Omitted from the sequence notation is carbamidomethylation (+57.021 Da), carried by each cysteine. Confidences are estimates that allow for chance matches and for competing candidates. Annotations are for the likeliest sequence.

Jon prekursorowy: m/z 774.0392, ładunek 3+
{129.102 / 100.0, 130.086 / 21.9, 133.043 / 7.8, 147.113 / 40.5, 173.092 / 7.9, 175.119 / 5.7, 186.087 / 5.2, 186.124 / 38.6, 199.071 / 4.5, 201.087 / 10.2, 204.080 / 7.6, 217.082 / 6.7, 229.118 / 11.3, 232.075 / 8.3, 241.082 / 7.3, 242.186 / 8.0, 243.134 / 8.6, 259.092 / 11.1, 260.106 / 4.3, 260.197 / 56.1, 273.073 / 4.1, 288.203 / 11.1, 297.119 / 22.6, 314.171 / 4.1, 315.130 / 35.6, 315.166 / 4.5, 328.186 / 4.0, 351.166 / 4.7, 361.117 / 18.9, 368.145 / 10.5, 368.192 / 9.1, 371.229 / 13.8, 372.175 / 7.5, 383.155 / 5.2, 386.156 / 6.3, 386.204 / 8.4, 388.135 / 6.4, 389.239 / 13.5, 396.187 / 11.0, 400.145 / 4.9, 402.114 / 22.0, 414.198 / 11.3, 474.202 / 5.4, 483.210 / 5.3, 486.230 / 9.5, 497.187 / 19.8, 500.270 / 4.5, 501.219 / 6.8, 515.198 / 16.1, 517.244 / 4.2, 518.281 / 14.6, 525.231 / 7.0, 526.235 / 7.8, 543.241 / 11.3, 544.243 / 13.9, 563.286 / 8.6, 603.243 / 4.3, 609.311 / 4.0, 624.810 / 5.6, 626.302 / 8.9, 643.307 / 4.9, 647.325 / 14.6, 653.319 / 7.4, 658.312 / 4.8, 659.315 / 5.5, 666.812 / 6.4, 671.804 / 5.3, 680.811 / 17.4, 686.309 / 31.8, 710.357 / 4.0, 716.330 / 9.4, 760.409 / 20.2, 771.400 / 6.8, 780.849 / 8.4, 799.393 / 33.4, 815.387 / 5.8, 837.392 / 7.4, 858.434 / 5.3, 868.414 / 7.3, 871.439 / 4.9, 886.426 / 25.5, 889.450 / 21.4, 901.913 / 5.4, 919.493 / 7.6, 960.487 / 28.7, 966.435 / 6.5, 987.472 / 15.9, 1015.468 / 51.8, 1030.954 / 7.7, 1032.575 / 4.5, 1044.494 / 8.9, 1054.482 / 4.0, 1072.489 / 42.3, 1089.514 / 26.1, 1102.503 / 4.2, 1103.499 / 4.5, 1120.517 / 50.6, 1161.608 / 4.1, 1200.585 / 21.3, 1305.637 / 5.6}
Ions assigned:
147.11	y1 +K
260.20	y2 +L
389.24	y3 +E
518.28	y4 +E
647.33	y5 +E
760.41	y6 +L
889.45	y7 +E
960.49	y8 +A
1120.52	y9 +C
624.81	y10^2+ +K
1305.64	y11 +G
653.32	y11^2+
201.09	b2 +AE
486.23	b4 +ER
686.31	b6 +AE
799.39	b7 +L
886.43	b8 +S
1015.47	b9 +E
1072.49	b10 +G
1200.59	b11 +K
680.81	b12^2+ +C
716.33	b13^2+ +A
780.85	b14^2+ +E
837.39	b15^2+ +L
901.91	b16^2+ +E
966.44	b17^2+ +E
1030.95	b18^2+ +E
129.10	y1-18
130.09	y1-17
242.19	y2-18
371.23	y3-18
500.27	y4-18
871.44	y7-18
1102.50	y9-18
1103.50	y9-17
987.47	y17-17^2+
868.41	b8-18
1054.48	b10-18
671.80	b12-18^2+
173.09	a2
658.31	a6
771.40	a7
858.43	a8
1044.49	a10
186.12	int GK
199.07	int SE-18
204.08	int CA-28
217.08	int SE
232.08	int CA
241.08	int EE-18
243.13	int EL
259.09	int EE
314.17	int AEL
315.17	int EGK
361.12	int CAE
372.18	int ELE
388.14	int EEE
474.20	int CAEL
501.22	int ELEE
133.04	Imm-C(cam)
Interpretation: AEERAELSEGKCAELEEELK
P(correct): 0.99
Could also be: none close
PTMs: only the fixed ones
Formula: C95H158N26O39S
Theoretical neutral mass: 2319.0900 Da
Mass error: +2.5 ppm
Explained intensity: 72%
Cleavages seen: 16 of 19
Protein: Tropomyosin alpha-1 chain (TPM1, P09493)
Position in protein: 179-198
Stretches of unproven order: A1-E2, E3-R4, A5-E6

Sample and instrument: The specimen is from Homo sapiens. Proteins were cut into peptides with trypsin. Fragmentation: HCD.